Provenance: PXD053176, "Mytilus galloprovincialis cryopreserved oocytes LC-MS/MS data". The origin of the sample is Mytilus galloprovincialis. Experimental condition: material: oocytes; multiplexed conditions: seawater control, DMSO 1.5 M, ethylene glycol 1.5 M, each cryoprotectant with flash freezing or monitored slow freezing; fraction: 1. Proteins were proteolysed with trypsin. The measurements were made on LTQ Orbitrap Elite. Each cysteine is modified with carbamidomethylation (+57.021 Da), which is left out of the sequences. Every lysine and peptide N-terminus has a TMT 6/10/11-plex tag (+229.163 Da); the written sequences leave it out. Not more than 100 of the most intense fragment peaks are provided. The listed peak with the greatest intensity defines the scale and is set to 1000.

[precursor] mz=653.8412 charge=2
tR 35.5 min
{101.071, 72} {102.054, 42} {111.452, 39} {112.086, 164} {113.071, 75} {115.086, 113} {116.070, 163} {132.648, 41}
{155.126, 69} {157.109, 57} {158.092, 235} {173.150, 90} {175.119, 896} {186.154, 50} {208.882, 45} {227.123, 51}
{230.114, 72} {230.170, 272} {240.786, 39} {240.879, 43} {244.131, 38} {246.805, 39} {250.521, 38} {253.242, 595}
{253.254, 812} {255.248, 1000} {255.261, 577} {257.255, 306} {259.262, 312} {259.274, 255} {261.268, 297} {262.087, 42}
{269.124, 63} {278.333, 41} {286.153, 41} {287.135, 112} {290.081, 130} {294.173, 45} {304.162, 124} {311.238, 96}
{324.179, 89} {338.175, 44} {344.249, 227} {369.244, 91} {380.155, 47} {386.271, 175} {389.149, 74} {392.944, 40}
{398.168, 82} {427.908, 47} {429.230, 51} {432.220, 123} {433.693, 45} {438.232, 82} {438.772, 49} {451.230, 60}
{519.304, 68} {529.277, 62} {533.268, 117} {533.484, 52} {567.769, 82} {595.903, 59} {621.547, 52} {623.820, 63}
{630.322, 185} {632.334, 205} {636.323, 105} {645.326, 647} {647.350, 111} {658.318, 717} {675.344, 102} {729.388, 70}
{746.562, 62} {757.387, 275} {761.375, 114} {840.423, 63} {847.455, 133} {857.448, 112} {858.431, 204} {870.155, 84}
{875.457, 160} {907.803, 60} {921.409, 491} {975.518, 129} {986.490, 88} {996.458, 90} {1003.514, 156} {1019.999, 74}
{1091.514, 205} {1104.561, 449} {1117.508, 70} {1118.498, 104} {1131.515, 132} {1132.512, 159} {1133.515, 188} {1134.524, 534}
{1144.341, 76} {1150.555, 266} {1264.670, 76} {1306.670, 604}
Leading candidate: RCEVTQER 99%
Elemental formula: C49[13C]4H92N17[15N]O18S
Calculated monoisotopic mass: 1305.6662 Da
Precursor error: +1.2 ppm
Bonds covered: 7 of 7
Source protein: Uricase (MGAL_10B013622, A0A8B6BN82)
Order not shown by the fragments: none
Peak annotations:
101.07 imm(Q)
102.05 imm(E)
112.09 imm(R-17)
157.11 y1-18
158.09 y1-17
175.12 y1
230.17 whole tag
286.15 y2-18
287.14 y2-17
304.16 y2
386.27 b1
389.15 CEV internal
429.23 b5-18^2+
432.22 y3
438.23 b5^2+
529.28 b2-17
533.27 y4
632.33 y5
645.33 p-17^2+
647.35 a3
658.32 b3-17
675.34 b3
757.39 b4-17
761.38 y6
857.45 b5-18
858.43 b5-17
875.46 b5
921.41 y7
975.52 a6
986.49 b6-17
1003.51 b6
1306.67 p